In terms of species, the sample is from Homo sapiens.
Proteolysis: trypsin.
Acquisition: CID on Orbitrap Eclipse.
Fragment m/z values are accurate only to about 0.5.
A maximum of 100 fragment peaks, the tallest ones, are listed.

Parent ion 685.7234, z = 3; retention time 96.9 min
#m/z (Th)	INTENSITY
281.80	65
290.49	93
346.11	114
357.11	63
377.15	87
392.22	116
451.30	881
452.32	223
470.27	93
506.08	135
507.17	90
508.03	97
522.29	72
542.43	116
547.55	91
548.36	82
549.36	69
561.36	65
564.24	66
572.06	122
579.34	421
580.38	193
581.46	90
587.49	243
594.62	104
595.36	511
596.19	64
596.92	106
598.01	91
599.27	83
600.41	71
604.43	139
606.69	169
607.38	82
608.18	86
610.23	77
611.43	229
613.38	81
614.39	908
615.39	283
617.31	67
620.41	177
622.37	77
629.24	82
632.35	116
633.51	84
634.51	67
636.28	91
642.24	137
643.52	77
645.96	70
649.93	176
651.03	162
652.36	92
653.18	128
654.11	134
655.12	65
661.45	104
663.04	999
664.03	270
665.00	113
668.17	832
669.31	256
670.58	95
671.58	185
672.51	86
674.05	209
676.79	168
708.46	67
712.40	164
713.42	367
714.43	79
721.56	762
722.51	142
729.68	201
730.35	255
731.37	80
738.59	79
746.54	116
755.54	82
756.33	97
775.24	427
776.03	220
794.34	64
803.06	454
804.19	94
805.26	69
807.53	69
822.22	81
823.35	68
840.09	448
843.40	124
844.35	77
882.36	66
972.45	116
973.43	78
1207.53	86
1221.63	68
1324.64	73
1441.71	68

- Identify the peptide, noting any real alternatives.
  TDSEIALLEGLTVVYK[TMTpro]
Conf.: 99%

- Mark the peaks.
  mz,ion
451.30,y1
614.39,y2
713.42,y3
542.43,y7++
755.54,y11++
617.31,b6
730.35,b7
843.40,b8
972.45,b9
572.06,b11++
622.37,b12++
1441.71,b14
721.56,b14++
803.06,b15++
599.27,b6-H2O
613.38,b12-H2O++
1324.64,b13-H2O
663.04,b13-H2O++ or y9++
712.40,b7-H2O or b14-H2O++
452.32,y1 13C
615.39,y2 13C
714.43,y3 13C
731.37,b7 13C
844.35,b8 13C
973.43,b9 13C

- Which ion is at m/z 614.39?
  The ion at m/z 614.39 is y2, corresponding to the last 2 residues (YK), charge 1+.

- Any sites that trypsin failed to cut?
  Count: 0.